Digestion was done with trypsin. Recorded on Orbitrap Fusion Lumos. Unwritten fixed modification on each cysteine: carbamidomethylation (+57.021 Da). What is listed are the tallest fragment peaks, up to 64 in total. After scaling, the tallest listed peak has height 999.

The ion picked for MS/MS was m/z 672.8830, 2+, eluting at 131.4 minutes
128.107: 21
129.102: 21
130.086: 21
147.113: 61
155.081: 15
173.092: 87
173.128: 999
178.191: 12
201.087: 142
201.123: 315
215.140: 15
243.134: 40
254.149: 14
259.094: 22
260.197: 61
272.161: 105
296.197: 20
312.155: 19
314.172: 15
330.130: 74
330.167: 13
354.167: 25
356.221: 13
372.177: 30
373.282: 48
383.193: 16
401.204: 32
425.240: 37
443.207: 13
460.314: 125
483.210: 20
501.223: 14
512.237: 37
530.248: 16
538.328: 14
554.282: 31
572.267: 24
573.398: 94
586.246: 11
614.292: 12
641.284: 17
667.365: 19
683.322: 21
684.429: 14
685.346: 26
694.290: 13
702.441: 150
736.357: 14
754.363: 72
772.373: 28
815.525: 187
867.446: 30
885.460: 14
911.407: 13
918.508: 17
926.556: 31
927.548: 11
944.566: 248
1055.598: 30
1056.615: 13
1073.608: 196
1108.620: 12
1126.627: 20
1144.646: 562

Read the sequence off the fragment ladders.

Precursor record: m/z 672.8830 | charge 2+ | neutral mass 1343.751 Da.

From the C-terminus, the y series, with water plus one proton (19.018) as its origin:
y1 147.113: +128.095 = K
y2 260.197: +113.084 = L/I
y3 373.282: +113.085 = L/I
y4 460.314: +87.032 = S
y5 573.398: +113.084 = L/I
y6 702.441: +129.043 = E
y7 815.525: +113.084 = L/I
y8 944.566: +129.041 = E
y9 1073.608: +129.042 = E
y10 1144.646: +71.038 = A
Step from the last y ion to MH+: 200.11 = a gap consistent with L/I + S, or T + V

b series read N-terminus first; origin at a proton (1.007):
b2 201.123: +200.116 = a gap consistent with L/I + S, or T + V
b3 272.161: +71.038 = A
b4 401.204: +129.043 = E
b5 530.248: +129.044 = E
b7 772.373: +242.125 = a gap consistent with E + L/I, or K + N
b8 885.460: +113.087 = L/I

So far the sequence reads [200.116 Da]AEELELSLLK, with masses in place of the unread parts. L = Leu or Ile.

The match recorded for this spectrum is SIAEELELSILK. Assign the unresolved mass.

200.116: SI, 200.116 by calculation
Whole peptide: calculated 1343.755 Da, measured 1343.751.

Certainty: secure, 99%
Peak assignments:
129.102	y1-H2O+
130.086	y1-NH3+
147.113	y1+
173.092	int. AE-CO
173.128	a2+
201.087	int. AE
201.123	b2+
215.140	int. EL-CO
243.134	int. EL
254.149	b3-H2O+
259.094	int. EE
260.197	y2+
272.161	b3+
312.155	int. ELS-H2O
314.172	int. IAE
330.130	int. AEE
330.167	int. ELS
354.167	int. EEL-H2O
356.221	int. LEL
372.177	int. EEL
373.282	y3+
383.193	b4-H2O+
401.204	b4+
460.314	y4+
501.223	int. EELE
512.237	b5-H2O+
530.248	b5+
573.398	y5+
684.429	y6-H2O+
702.441	y6+
754.363	b7-H2O+
772.373	b7+
815.525	y7+
867.446	b8-H2O+
885.460	b8+
926.556	y8-H2O+
927.548	y8-NH3+
944.566	y8+
1055.598	y9-H2O+
1073.608	y9+
1126.627	y10-H2O+
1144.646	y10+